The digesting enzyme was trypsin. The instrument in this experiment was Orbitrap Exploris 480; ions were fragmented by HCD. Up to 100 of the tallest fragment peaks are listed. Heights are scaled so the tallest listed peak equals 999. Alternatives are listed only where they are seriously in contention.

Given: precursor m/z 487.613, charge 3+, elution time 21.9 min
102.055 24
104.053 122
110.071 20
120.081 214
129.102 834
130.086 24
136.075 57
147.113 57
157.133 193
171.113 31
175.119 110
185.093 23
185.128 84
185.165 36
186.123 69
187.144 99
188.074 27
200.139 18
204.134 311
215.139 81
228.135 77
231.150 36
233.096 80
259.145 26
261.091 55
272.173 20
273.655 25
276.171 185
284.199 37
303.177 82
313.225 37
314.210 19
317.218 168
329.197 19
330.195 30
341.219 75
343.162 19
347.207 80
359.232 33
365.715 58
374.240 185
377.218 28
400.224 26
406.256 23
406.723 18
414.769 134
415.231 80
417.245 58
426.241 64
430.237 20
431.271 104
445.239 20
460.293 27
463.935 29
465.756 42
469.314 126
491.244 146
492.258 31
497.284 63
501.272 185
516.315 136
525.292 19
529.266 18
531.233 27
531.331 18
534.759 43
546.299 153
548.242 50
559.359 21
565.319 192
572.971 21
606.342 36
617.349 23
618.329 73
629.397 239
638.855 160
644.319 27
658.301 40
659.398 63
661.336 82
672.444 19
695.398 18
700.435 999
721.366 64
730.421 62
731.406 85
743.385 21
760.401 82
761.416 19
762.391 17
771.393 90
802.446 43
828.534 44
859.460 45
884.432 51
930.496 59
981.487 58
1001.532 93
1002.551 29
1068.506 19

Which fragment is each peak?
102.055 imm. E, 120.081 imm. F, 157.133 a2+, 175.119 y1+, 185.128 b2+, 273.655 y5++, 303.177 y3+, 330.195 y6++, 343.162 int(AAEA), 365.715 y7++, 377.218 y11+++, 426.241 y12+++, 430.237 y8++, 431.271 y4+, 460.293 b4+, 463.935 y13+++, 465.756 y9++, 492.258 y10-H2O++, 501.272 y10++, 529.266 y5-NH3+, 531.331 b5+, 546.299 y5+, 565.319 y11++, 606.342 b12-H2O++, 638.855 y12++, 695.398 y13++, 730.421 y7+, 731.406 b7+, 802.446 b8+, 859.460 y8+, 930.496 y9+, 1001.532 y10+

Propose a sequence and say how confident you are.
{"ALFKAAEALDKAGR": "99%"}
Probable second peptide in the scan: FKALVLER (2+), giving 276.171 b2+, 347.207 b3+, 417.245 y3+, 516.315 y4+, 559.359 b5+, 629.397 y5+, 672.444 b6+, 700.435 y6+, 828.534 y7+